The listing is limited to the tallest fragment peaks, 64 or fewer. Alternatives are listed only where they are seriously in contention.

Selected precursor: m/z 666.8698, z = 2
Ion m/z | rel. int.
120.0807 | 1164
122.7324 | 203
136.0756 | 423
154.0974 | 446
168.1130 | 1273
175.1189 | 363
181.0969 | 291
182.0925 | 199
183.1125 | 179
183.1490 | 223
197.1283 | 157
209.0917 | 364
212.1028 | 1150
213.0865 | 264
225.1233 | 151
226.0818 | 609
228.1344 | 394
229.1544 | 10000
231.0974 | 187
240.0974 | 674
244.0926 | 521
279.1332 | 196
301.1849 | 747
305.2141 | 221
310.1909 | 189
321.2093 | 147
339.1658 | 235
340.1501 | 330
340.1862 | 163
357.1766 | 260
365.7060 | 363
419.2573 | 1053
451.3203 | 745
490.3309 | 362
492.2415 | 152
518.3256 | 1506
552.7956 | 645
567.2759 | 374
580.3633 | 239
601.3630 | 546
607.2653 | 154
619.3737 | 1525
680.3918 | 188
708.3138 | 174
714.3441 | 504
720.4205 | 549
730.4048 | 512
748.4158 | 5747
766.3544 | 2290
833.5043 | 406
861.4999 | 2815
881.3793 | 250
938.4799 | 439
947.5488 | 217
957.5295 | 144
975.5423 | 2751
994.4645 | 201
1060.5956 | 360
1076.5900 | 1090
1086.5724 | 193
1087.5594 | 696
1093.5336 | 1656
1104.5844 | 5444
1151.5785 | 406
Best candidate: (tmtpro)-NVTELNEPL (99%)
Calculated mass: 1331.7257 Da | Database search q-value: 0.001 | Measured neutral mass: 1331.725 Da | Termini: one end was not made by the enzyme | Order not shown by the fragments: P8-L9
Fragment ions: {"213.0865": "int. TE-H2O", "226.0818": "int. NE-H2O", "228.1344": "int. LN", "229.1544": "y2", "231.0974": "int. TE", "244.0926": "int. NE", "305.2141": "intact tag", "339.1658": "int. ELN-H2O", "340.1862": "y3-H2O", "357.1766": "int. ELN", "419.2573": "b1", "490.3309": "a2", "518.3256": "b2", "601.3630": "b3-H2O", "619.3737": "b3", "720.4205": "a4", "730.4048": "b4-H2O", "748.4158": "b4", "833.5043": "a5", "861.4999": "b5", "947.5488": "a6", "957.5295": "b6-H2O", "975.5423": "b6", "1076.5900": "a7", "1086.5724": "b7-H2O", "1087.5594": "b7-NH3", "1104.5844": "b7"}

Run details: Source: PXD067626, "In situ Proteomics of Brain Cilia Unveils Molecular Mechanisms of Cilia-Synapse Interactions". The sample was taken from Mus musculus. Sample details: extract: streptavidin-enriched biotinylated proteins; fraction: fraction 1. Protein cleavage by trypsin. Fragment ions were generated by HCD.